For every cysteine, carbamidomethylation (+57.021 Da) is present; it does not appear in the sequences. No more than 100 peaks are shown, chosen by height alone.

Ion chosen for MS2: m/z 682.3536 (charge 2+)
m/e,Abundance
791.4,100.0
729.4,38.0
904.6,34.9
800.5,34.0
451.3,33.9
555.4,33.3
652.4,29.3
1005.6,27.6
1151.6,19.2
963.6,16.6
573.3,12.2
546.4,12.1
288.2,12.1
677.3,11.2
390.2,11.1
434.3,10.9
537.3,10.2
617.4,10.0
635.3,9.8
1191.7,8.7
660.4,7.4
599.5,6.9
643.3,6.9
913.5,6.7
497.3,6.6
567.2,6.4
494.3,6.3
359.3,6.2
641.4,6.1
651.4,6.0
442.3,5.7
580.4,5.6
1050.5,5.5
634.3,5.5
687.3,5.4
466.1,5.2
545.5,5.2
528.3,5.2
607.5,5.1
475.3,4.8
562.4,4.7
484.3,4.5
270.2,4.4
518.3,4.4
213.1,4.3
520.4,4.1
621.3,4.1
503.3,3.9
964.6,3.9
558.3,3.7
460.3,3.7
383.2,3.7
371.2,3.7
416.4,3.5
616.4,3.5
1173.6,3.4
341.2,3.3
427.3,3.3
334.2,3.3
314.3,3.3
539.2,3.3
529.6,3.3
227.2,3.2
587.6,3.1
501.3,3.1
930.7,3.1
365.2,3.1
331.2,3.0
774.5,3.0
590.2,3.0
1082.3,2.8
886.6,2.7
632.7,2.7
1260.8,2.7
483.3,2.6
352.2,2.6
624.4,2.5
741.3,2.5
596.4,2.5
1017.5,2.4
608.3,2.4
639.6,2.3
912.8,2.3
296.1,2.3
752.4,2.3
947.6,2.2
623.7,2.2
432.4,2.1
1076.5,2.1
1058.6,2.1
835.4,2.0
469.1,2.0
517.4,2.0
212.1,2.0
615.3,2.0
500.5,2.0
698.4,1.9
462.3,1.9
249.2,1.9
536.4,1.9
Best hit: ATGETLNPEYLR [0.99]
Modified residues: none
Precursor mass error: +10.8 ppm
Bonds covered: 8 of 11
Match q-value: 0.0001
Order not fixed by the main ion series: A1-T2, G3-E4, L11-R12
Ion assignments: 212.1 b3-H2O, 288.2 y2, 331.2 a4, 341.2 b4-H2O, 359.3 b4, 434.3 y3-NH3, 442.3 b5-H2O, 451.3 y3, 460.3 b5, 555.4 b6-H2O, 562.4 y4-H2O, 573.3 b6, 580.4 y4, 660.4 y5-NH3, 677.3 y5, 687.3 b7, 774.5 y6-NH3, 791.4 y6, 886.6 y7-H2O, 904.6 y7, 913.5 b9, 1005.6 y8, 1058.6 b10-H2O, 1076.5 b10, 1173.6 y10-H2O, 1191.7 y10

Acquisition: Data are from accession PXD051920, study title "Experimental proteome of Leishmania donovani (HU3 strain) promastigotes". The sample originates from Leishmania donovani. Recorded for this sample: strain: HU3; material: promastigote cells; time: mid-logarithmic growth phase; medium: RPMI with 10% fetal bovine serum and hemin. Digestion protease: trypsin. Which instrument? LTQ Orbitrap Velos. Fragments were measured at unit resolution, so match them within 0.5 m/z.